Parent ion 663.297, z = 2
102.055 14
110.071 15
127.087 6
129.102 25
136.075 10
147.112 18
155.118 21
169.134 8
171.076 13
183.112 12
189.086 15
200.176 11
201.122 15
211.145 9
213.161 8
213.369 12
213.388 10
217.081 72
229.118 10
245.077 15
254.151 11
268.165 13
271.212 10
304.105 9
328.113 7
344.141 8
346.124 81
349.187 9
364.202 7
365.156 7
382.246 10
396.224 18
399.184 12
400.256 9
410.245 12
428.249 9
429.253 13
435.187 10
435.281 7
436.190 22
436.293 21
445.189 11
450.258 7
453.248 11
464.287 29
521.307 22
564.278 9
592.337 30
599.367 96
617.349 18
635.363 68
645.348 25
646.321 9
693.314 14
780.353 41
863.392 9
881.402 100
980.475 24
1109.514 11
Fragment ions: 881.402 is y8 | 346.124 is b3 | 217.081 is b2 | 780.353 is y7 | 129.102 is y1-H2O | 980.475 is y9 | 147.112 is y1 | 189.086 is a2 | 693.314 is y6 | 102.055 is imm(E) | 1109.514 is y10 | 445.189 is b4 | 863.392 is y8-H2O | 349.187 is y3 | 564.278 is y5 | 344.141 is int. DEV | 328.113 is b3-H2O
Suggested sequence: TDEVTSENTAMK (confidence 0.99)
Monoisotopic mass: 1324.5817 Da
Share of listed intensity explained: 40%
Backbone bonds with an ion: 8 of 11
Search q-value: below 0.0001
Measured neutral mass: 1324.579 Da
Order not shown by the fragments: T1-D2, N8-T9, A10-M11

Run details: This sample is of Maribacter sp. MAR_2009_72 origin. Recorded for this sample: strain: MAR_2009_72 (DSM 29384); material: cells; medium: HaHa_100V with 0.3 g/L casamino acids; treatment: galactose; dose: 2 g/L; time: harvest at OD600 0.25. Protease for the digest: trypsin. Instrument: Q Exactive HF; fragmentation: HCD.